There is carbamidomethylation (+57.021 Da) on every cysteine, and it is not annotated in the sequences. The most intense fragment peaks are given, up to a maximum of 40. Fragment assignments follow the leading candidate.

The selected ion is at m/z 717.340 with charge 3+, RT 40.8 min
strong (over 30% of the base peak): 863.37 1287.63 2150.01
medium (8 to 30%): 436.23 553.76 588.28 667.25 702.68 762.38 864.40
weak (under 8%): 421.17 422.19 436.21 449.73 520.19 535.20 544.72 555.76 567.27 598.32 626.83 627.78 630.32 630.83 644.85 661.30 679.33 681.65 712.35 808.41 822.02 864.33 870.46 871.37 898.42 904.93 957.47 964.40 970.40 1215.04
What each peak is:
y5: 667.25
y7: 863.37
b5: 598.32
b7 2+: 449.73
b10: 1287.63
precursor: 2150.01
Candidate: MRNPVYHFEIPVMDMDR, 90%
Molecular formula: C94H144N26O26S3; Theoretical neutral mass: 2148.9907 Da; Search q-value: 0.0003; Observed mass: 2148.998 Da; Order not shown by the fragments: M1-V5, Y6-H7, F8-I10, P11-V12, M13-R17

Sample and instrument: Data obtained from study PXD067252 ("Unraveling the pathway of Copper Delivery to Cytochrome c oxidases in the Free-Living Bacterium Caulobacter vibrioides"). Organism: Caulobacter vibrioides NA1000. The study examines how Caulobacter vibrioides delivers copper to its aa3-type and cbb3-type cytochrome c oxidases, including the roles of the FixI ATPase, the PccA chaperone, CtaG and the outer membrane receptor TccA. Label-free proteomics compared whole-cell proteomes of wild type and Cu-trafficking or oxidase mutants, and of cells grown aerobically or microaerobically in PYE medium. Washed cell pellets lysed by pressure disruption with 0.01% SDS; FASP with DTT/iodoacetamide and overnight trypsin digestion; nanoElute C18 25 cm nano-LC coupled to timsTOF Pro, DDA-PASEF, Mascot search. The sample: strain: NA1000; material: whole cells. Digestion was done with trypsin. Instrument used: timsTOF Pro.